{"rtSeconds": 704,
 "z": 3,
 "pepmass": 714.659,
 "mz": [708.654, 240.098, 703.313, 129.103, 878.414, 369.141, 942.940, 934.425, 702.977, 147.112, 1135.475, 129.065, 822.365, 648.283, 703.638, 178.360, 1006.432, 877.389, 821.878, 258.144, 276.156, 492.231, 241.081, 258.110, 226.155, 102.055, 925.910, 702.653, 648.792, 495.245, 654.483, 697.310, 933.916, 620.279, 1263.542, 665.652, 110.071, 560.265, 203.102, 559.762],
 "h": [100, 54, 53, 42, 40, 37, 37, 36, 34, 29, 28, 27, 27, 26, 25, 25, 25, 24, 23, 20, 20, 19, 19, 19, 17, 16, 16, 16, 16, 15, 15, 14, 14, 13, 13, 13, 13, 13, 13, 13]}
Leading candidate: EQELKNHQEEEQQSEEK [99%]
Elemental formula: C86H136N26O38; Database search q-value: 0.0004; From protein: Coiled-coil domain-containing protein 200 (CCDC200, A0A1B0GVQ3); Location: 34-50
Annotation: y1 = 147.112, y2 = 276.156, y3 2+ = 203.102, y4 = 492.231, y5 = 620.279, y7 = 877.389, y8 = 1006.432, y9 = 1135.475, y10 = 1263.542, y13 2+ = 821.878, y14 2+ = 878.414, y15 2+ = 942.940, b2 = 258.110, b15 2+ = 933.916, y1-H2O = 129.103, y2-H2O = 258.144, y15-NH3 2+ = 934.425, b2-H2O = 240.098, b2-NH3 = 241.081, b3-H2O = 369.141, b8-H2O 2+ = 495.245, b9-H2O 2+ = 559.762, b9-NH3 2+ = 560.265, a1 = 102.055, prec-H2O 3+ = 708.654, immonium H = 110.071

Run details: Organism of origin: Homo sapiens. Sample details: material: sperm; extract: acid-extracted protamines, gel bands of protamine 1 and 2. For digestion, trypsin was used. Instrument used: Orbitrap Fusion Lumos.